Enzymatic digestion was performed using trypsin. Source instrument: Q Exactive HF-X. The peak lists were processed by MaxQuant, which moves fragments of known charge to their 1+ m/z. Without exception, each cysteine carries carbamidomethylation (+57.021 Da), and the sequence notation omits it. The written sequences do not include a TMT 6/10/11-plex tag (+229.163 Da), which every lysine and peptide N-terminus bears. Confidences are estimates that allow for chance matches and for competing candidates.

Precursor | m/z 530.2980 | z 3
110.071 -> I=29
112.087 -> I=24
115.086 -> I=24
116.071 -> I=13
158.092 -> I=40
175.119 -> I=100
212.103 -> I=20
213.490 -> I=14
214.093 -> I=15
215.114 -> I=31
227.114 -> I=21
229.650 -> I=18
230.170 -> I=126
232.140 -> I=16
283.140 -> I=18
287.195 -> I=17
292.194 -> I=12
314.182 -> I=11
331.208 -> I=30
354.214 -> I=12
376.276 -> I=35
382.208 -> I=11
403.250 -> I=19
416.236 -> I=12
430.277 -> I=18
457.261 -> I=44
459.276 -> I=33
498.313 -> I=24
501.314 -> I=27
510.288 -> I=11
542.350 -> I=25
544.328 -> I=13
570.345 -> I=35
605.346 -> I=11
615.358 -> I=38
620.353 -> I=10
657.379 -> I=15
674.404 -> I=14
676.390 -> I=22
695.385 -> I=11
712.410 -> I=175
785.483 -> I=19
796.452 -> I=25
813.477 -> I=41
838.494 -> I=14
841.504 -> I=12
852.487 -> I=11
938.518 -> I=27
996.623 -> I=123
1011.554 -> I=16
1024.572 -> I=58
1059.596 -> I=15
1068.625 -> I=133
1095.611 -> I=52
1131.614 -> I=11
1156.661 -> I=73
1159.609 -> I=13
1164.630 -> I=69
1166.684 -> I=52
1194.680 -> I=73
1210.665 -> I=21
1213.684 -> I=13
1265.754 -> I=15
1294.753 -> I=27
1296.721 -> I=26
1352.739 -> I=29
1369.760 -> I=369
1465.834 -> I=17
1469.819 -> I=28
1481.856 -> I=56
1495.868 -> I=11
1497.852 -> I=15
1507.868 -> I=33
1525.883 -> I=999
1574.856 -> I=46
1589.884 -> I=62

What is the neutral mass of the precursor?
Neutral mass: 1587.872 Da; formula: (m/z − 1.00728) × 3.

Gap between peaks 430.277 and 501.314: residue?
Spacing 71.037 -> alanine (A), residue mass 71.037.

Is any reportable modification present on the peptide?
Yes. Present: oxidation on M2.

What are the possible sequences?
  GM(+15.99)SISRPNAVVGR (0.99)

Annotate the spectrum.
imm R-NH3 112.087 | y1-NH3 158.092 | y1 175.119 | y2-NH3 215.114 | whole tag 230.170 | y2 232.140 | b1 287.195 | y3-NH3 314.182 | y3 331.208 | y4 430.277 | b3-CH4SO 457.261 | y5 501.314 | b4-CH4SO 570.345 | y6 615.358 | b5-CH4SO 657.379 | y7-NH3 695.385 | y7 712.410 | b6-CH4SO 813.477 | y9-NH3 938.518 | b8-CH4SO 1024.572 | y10 1068.625 | b9-CH4SO 1095.611 | a9 1131.614 | b9 1159.609 | b10-CH4SO 1194.680